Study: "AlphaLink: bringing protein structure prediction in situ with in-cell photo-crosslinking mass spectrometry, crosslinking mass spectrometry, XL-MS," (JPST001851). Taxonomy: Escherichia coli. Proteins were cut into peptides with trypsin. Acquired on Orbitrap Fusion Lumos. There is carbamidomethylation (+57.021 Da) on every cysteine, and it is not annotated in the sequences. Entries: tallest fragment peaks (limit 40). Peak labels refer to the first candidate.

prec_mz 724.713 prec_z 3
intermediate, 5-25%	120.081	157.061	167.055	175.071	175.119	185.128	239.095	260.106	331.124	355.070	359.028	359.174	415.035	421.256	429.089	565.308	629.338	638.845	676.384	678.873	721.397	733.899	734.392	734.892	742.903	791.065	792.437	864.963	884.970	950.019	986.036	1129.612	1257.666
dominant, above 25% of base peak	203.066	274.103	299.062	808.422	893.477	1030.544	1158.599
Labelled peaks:
175.119: y1+
421.256: y3+
721.397: y6+
792.437: y7+
893.477: y8+
1030.544: y9+
1158.599: y10+
1257.666: y11+
629.338: y11++
678.873: y12++
742.903: y13++
808.422: y14++
864.963: y15++
950.019: y17++
203.066: b2+
274.103: b3+
733.899: y13-H2O++
734.392: y13-NH3++
175.071: a2+
185.128: int(AL)
260.106: int(MQ)
359.174: int(MQV)
120.081: Imm-F
734.892: y13-NH3++ isotope
Peptide candidates: {"SDALGLMQVVQHTAGKDVFR": "99%"}
Molecular formula: C94H154N28O29S; Explained intensity: 73%; Observed mass: 2171.117 Da; Stretches of unproven order: S1-D2, L4-G5, G15-D17, V18-F19